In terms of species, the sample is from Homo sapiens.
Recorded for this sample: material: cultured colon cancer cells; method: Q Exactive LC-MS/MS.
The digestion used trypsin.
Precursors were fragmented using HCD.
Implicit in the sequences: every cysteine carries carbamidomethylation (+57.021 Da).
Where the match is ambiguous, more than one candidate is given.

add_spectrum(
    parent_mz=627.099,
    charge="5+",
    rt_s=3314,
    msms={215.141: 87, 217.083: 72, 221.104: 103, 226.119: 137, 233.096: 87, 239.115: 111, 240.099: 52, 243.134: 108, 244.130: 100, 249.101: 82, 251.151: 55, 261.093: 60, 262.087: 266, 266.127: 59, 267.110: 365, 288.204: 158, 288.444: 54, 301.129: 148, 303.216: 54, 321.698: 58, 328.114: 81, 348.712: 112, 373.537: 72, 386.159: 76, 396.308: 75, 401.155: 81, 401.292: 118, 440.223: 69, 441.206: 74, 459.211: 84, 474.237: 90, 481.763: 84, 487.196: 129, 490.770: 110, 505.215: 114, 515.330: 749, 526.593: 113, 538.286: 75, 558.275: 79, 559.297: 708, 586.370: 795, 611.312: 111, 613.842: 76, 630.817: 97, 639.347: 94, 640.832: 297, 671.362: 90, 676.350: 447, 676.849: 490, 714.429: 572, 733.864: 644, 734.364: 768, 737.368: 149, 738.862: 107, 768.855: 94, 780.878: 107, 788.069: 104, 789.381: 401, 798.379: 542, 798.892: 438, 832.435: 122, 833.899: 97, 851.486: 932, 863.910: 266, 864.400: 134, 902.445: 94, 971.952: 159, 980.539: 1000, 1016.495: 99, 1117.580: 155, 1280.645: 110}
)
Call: NM[Oxidation]KDAKDKLESEMEDAYHEHQANLLR (very strong)
Formula: C130H207N39O47S2 | Calculated mass: 3130.4448 Da | Explained intensity: 78% | Backbone bonds with an ion: 17 of 25 | From protein: Splicing factor, proline- and glutamine-rich (SFPQ, P23246) | Position in protein: 511-536
Peaks accounted for: {"215.141": "int. LE-CO", "217.083": "int. ES", "233.096": "int. EM-CO", "239.115": "int. HE-CO", "243.134": "int. LE", "244.130": "int. KD", "249.101": "int. HE-H2O", "261.093": "int. EM", "262.087": "b2", "266.127": "int. HQ", "267.110": "int. HE", "288.204": "y2", "301.129": "int. YH", "401.292": "y3", "459.211": "int. LESE", "474.237": "b8++", "481.763": "y8-H2O++", "487.196": "b4-H2O", "490.770": "y8++", "505.215": "b4", "515.330": "y4", "559.297": "y9++", "586.370": "y5", "640.832": "y10++", "676.350": "y11++", "676.849": "y11++ iso1", "714.429": "y6", "733.864": "y12++", "734.364": "y12++ iso1", "768.855": "b13++", "789.381": "y13-H2O++", "798.379": "y13++", "851.486": "y7", "863.910": "y14++", "971.952": "y16++", "980.539": "y8", "1117.580": "y9", "1280.645": "y10"}